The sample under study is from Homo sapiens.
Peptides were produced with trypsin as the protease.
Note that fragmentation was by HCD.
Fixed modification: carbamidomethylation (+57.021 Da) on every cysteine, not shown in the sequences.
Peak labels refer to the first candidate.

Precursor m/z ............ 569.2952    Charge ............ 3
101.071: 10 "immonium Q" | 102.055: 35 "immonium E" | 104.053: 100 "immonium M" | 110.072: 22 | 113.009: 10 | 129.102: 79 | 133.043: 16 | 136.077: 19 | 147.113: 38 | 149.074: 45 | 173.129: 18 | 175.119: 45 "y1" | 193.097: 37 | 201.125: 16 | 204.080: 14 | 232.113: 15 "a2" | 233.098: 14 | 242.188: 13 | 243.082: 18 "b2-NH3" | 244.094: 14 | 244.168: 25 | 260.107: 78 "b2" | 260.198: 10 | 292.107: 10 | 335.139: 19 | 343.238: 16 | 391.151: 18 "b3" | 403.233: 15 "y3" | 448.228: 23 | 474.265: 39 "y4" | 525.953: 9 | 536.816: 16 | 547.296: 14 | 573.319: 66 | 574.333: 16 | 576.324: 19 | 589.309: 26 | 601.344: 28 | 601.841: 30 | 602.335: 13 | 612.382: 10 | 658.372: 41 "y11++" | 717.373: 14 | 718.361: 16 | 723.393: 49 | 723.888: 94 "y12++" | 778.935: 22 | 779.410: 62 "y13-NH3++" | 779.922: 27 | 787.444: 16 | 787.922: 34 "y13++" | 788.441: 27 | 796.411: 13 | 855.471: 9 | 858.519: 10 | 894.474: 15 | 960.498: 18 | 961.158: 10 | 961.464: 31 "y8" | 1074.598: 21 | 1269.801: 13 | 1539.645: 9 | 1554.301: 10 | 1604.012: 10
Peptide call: MQMLKLDKEN[Deamidated]ALDR - uncertain or MQMLKLDKEN[Deamidated]AIDR - uncertain
These differ only by I and L, which have the same mass.
Neutral mass: 1704.864 Da